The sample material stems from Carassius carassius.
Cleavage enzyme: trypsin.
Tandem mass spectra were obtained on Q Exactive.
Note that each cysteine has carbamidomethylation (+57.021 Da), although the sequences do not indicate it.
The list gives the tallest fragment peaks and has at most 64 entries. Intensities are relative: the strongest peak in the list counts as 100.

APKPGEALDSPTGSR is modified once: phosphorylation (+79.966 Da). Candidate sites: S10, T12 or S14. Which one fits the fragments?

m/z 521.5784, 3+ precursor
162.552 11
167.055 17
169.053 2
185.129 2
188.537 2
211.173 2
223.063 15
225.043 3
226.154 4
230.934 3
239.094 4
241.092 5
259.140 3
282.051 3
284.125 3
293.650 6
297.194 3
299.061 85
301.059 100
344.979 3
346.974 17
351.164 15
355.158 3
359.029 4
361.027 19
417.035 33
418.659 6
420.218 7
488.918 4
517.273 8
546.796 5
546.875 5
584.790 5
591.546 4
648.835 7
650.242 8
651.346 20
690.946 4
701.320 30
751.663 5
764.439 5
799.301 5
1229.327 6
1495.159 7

So it is S10: APKPGEALDS(+79.97)PTGSR. The ion evidence from y5++ at 259.140, y4 at 420.218 and y5 at 517.273 matches a modified S10 and not a modification on T12. Fits S10, not S14: y5++ at 259.140, y4 at 420.218 and y5 at 517.273.

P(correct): 99%
Labelled peaks:
m/z 420.22: y4
m/z 517.27: y5
m/z 259.14: y5++
m/z 799.30: y7
m/z 297.19: b3
m/z 651.35: b7
m/z 764.44: b8
m/z 293.65: y6-H3PO4++
m/z 701.32: y7-H3PO4
m/z 351.16: y7-H3PO4++
m/z 584.79: y12-H3PO4++
m/z 648.84: y13-H3PO4++
m/z 488.92: parent-H3PO4+++
m/z 284.13: internal PGE
m/z 355.16: internal PGEA